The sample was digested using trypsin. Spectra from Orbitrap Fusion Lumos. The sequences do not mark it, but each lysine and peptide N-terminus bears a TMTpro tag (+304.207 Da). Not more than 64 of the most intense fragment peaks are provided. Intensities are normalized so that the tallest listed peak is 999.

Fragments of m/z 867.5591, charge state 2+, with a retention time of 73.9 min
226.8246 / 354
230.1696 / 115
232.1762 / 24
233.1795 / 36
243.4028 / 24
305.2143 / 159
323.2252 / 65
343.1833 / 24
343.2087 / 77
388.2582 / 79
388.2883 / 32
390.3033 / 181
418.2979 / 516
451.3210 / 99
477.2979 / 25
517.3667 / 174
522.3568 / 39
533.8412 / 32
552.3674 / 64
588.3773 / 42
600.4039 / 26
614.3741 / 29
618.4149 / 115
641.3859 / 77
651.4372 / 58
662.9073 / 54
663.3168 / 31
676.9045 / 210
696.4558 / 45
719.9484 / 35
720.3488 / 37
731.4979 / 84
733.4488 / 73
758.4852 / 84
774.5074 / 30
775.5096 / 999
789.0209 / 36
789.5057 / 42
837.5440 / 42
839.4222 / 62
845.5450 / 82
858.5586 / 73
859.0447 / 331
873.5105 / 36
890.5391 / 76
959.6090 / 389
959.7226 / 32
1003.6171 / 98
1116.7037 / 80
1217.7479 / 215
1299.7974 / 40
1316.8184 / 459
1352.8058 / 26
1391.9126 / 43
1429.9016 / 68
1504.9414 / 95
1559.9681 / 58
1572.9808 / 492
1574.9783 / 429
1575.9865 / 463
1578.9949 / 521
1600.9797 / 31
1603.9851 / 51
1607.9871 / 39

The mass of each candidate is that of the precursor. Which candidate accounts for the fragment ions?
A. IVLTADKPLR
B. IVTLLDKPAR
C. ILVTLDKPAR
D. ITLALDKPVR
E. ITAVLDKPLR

(B)
The number of matched b and y ions is 6 for A, 14 for B, 10 for C, 2 for D and 2 for E.

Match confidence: confident
Peak labels:
ion	m/z
y3	343.21
y4	775.51
y5	890.54
y6	1003.62
y7	1116.70
y8	1217.75
y9	1316.82
b1	418.30
b2	517.37
b3	618.41
b4	731.50
b6	959.61
b7	1391.91
b7++	696.46
y4-NH3	758.49
y5-NH3	873.51
y9-NH3	1299.80
b3-H2O	600.40
a1	390.30
p-H2O++	858.56
p-NH3++	859.04
internal-LLDK	774.51
cleaved tag	305.21